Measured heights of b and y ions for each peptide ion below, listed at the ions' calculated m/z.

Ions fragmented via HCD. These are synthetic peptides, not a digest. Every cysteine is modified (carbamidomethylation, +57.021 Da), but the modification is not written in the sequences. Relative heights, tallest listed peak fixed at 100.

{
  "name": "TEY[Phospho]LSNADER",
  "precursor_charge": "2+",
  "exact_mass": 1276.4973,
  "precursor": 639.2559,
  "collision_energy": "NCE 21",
  "ms2": {"175.119": [7, "y1"],"231.098": [69, "b2"],"304.162": [35, "y2"],"419.188": [16, "y3"],"474.127": [56, "b3"],"490.226": [18, "y4"],"524.211": [8, "y8++"],"587.211": [40, "b4"],"588.732": [16, "y9++"],"604.269": [23, "y5"],"674.243": [12, "b5"],"691.301": [68, "y6"],"788.286": [6, "b6"],"804.385": [47, "y7"],"859.323": [9, "b7"],"974.350": [18, "b8"],"1047.414": [100, "y8"],"1103.393": [3, "b9"]}
}

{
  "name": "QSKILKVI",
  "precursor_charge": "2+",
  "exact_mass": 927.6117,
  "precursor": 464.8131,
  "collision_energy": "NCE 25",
  "ms2": {"132.102": [100, "y1"],"216.098": [9, "b2"],"231.170": [71, "y2"],"344.193": [6, "b3"],"349.732": [5, "b6++"],"357.268": [8, "y6++"],"359.265": [18, "y3"],"399.266": [36, "b7++"],"400.784": [3, "y7++"],"457.277": [11, "b4"],"472.349": [15, "y4"],"570.361": [18, "b5"],"585.433": [9, "y5"],"698.456": [18, "b6"],"713.528": [11, "y6"],"800.560": [6, "y7"]}
}

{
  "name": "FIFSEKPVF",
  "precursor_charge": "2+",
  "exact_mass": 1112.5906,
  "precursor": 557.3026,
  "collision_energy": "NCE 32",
  "ms2": {"166.086": [21, "y1"],"261.160": [59, "b2"],"265.155": [4, "y2"],"362.207": [52, "y3"],"408.228": [3, "b3"],"427.226": [3, "y7++"],"474.763": [2, "b8++"],"490.302": [22, "y4"],"495.260": [1, "b4"],"619.345": [12, "y5"],"624.303": [1, "b5"],"706.377": [39, "y6"],"849.451": [2, "b7"],"853.445": [100, "y7"],"948.519": [4, "b8"],"966.529": [4, "y8"]}
}

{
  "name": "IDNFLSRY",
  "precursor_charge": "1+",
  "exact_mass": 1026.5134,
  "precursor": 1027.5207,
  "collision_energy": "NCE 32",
  "ms2": {"338.182": [5, "y2"],"343.161": [31, "b3"],"425.214": [5, "y3"],"490.230": [24, "b4"],"538.298": [3, "y4"],"603.314": [6, "b5"],"685.367": [100, "y5"],"690.346": [3, "b6"],"799.410": [3, "y6"],"846.447": [15, "b7"]}
}

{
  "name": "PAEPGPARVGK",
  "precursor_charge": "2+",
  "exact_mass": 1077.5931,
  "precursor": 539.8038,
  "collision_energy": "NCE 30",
  "ms2": {"147.113": [1, "y1"],"169.097": [34, "b2"],"204.134": [1, "y2"],"298.140": [52, "b3"],"314.200": [1, "y6++"],"342.711": [2, "y7++"],"391.238": [23, "y8++"],"395.193": [1, "b4"],"452.214": [1, "b5"],"455.759": [6, "y9++"],"491.277": [2, "y10++"],"627.394": [5, "y6"],"684.415": [8, "y7"],"781.468": [100, "y8"],"910.510": [10, "y9"],"981.548": [8, "y10"]}
}

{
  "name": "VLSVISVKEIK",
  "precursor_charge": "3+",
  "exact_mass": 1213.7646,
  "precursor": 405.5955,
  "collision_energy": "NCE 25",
  "ms2": {"147.113": [7, "y1"],"213.160": [20, "b2"],"260.197": [18, "y2"],"300.192": [8, "b3"],"352.221": [4, "y6++"],"389.239": [3, "y3"],"408.763": [30, "y7++"],"458.297": [12, "y8++"],"501.813": [100, "y9++"],"517.334": [6, "y4"],"558.355": [43, "y10++"],"616.403": [6, "y5"],"703.435": [40, "y6"],"816.519": [43, "y7"],"915.587": [4, "y8"],"1002.619": [3, "y9"]}
}

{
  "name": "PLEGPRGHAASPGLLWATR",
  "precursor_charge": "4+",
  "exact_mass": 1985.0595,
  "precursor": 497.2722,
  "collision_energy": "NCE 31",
  "ms2": {"175.119": [10, "y1"],"211.144": [7, "b2"],"267.145": [6, "y4++"],"276.167": [7, "y2"],"323.687": [5, "y5++"],"340.187": [3, "b3"],"347.204": [44, "y3"],"358.521": [3, "b11+++"],"409.879": [4, "b13+++"],"422.725": [5, "b8++"],"457.266": [4, "y8++"],"458.243": [10, "b9++"],"485.269": [1, "b15+++"],"493.762": [15, "b10++"],"494.261": [8, "b5"],"533.283": [100, "y4"],"537.278": [37, "b11++"],"585.804": [3, "b12++"],"614.315": [98, "b13++"],"630.343": [2, "y18+++"],"646.367": [26, "y5"],"670.857": [30, "b14++"],"727.399": [7, "b15++"],"759.451": [2, "y6"],"816.473": [6, "y7"],"844.442": [3, "b8"],"913.525": [2, "y8"],"915.480": [3, "b9"],"986.517": [6, "b10"],"1073.549": [7, "b11"]}
}

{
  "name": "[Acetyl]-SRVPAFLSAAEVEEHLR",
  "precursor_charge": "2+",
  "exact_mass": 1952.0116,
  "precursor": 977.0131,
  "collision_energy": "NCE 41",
  "ms2": {"175.119": [55, "y1"],"286.151": [100, "b2"],"288.203": [13, "y2"],"385.219": [13, "b3"],"425.262": [36, "y3"],"450.751": [5, "b8++"],"482.272": [1, "b4"],"486.269": [4, "b9++"],"521.788": [5, "b10++"],"553.309": [6, "b5"],"554.305": [23, "y4"],"586.309": [1, "b11++"],"683.347": [9, "y5"],"700.378": [12, "b6"],"782.416": [14, "y6"],"813.462": [6, "b7"],"833.415": [2, "b15++"],"900.494": [3, "b8"],"911.458": [5, "y7"],"912.492": [1, "y16++"],"971.531": [6, "b9"],"982.495": [8, "y8"],"1042.568": [5, "b10"],"1053.532": [9, "y9"],"1140.564": [16, "y10"],"1171.611": [19, "b11"],"1253.648": [9, "y11"],"1270.679": [3, "b12"],"1399.722": [11, "b13"],"1400.717": [11, "y12"],"1471.754": [4, "y13"],"1528.764": [9, "b14"],"1568.807": [20, "y14"],"1667.875": [2, "y15"]}
}

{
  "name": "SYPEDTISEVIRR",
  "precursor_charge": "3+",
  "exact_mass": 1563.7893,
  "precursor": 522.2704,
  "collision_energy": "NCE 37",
  "ms2": {"175.119": [34, "y1"],"251.103": [6, "b2"],"272.190": [3, "y4++"],"380.227": [5, "y6++"],"436.769": [5, "y7++"],"444.304": [2, "y3"],"487.293": [45, "y8++"],"543.373": [3, "y4"],"544.807": [47, "y9++"],"609.328": [60, "y10++"],"657.854": [100, "y11++"],"672.415": [2, "y5"],"759.447": [11, "y6"],"973.579": [2, "y8"],"1088.606": [1, "y9"]}
}

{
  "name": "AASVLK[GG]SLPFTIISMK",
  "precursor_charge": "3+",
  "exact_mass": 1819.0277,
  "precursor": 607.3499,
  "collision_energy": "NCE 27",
  "ms2": {"143.081": [10, "b2"],"147.113": [11, "y1"],"329.182": [10, "b4"],"442.266": [6, "b5"],"468.765": [57, "y8++"],"591.353": [8, "y5"],"689.892": [11, "y11++"],"692.401": [23, "y6"],"746.434": [19, "y12++"],"771.436": [15, "b7"],"795.968": [12, "y13++"],"839.470": [33, "y7"],"884.520": [16, "b8"],"936.522": [100, "y8"],"1128.641": [6, "b10"],"1136.638": [16, "y10"]}
}

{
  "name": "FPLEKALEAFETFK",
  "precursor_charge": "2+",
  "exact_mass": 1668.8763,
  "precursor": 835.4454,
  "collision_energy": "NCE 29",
  "ms2": {"147.113": [26, "y1"],"245.128": [55, "b2"],"294.181": [38, "y2"],"358.213": [25, "b3"],"395.229": [41, "y3"],"487.255": [54, "b4"],"500.279": [1, "b9++"],"524.271": [24, "y4"],"592.322": [8, "y10++"],"615.350": [29, "b5"],"638.335": [3, "b11++"],"656.843": [10, "y11++"],"671.340": [19, "y5"],"686.387": [25, "b6"],"688.858": [6, "b12++"],"713.385": [16, "y12++"],"742.377": [35, "y6"],"761.911": [100, "y13++"],"799.471": [17, "b7"],"871.420": [35, "y7"],"928.514": [15, "b8"],"984.504": [48, "y8"],"999.551": [10, "b9"],"1055.541": [75, "y9"],"1146.619": [9, "b10"],"1183.636": [45, "y10"],"1275.662": [10, "b11"],"1312.678": [29, "y11"],"1376.710": [7, "b12"],"1425.762": [25, "y12"],"1523.778": [5, "b13"]}
}

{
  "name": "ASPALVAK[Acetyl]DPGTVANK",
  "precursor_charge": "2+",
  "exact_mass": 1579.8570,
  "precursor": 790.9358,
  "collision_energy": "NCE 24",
  "ms2": {"147.113": [2, "y1"],"256.129": [2, "b3"],"261.156": [6, "y2"],"327.166": [14, "b4"],"332.193": [14, "y3"],"431.261": [7, "y4"],"440.250": [31, "b5"],"532.309": [1, "y5"],"539.319": [34, "b6"],"571.314": [2, "y11++"],"610.356": [18, "b7"],"627.856": [6, "y12++"],"686.383": [43, "y7"],"711.901": [100, "y14++"],"755.417": [2, "y15++"],"780.461": [17, "b8"],"801.410": [33, "y8"],"895.488": [15, "b9"],"971.516": [30, "y9"],"1042.553": [77, "y10"],"1141.621": [53, "y11"],"1150.610": [2, "b12"],"1249.679": [5, "b13"],"1254.705": [10, "y12"],"1320.716": [2, "b14"],"1325.742": [4, "y13"],"1434.759": [1, "b15"]}
}